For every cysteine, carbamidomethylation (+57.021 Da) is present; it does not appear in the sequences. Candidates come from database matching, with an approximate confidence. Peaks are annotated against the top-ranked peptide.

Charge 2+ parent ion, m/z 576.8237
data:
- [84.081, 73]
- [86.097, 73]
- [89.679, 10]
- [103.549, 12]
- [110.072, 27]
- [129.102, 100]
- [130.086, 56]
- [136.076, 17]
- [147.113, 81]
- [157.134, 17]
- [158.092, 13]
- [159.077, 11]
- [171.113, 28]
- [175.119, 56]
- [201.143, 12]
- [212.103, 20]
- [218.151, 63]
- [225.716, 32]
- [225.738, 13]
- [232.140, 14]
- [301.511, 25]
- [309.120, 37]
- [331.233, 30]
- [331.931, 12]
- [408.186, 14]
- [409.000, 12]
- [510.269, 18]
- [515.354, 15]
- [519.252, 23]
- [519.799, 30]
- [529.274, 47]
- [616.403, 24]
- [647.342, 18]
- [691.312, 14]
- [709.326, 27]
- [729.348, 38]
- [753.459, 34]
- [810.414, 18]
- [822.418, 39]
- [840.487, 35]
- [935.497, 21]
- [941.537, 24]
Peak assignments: 147.113 is y1 +K; 218.151 is y2 +A; 331.233 is y3 +L; 515.354 is y5 +AI; 616.403 is y6 +T; 753.459 is y7 +H; 840.487 is y8 +S; 941.537 is y9 +T; 519.799 is y10++ +P; 212.103 is b3 +GGP; 709.326 is b8; 822.418 is b9 +I; 935.497 is b10 +L; 129.102 is y1-H2O; 130.086 is y1-NH3; 691.312 is b8-H2O; 84.081 is Imm-K-NH3; 86.097 is Imm-L/I; 110.072 is Imm-H
Possible sequences:
1. GGPTSHTAILAK: secure
Elemental formula: C50H85N15O16
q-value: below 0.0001
Protein's organism: Streptomyces peucetius
Precursor neutral mass: 1151.633 Da

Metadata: The sample material stems from Streptomyces peucetius subsp. caesius. Proteins were proteolysed with trypsin. How were the spectra acquired? On Q Exactive HF, using HCD.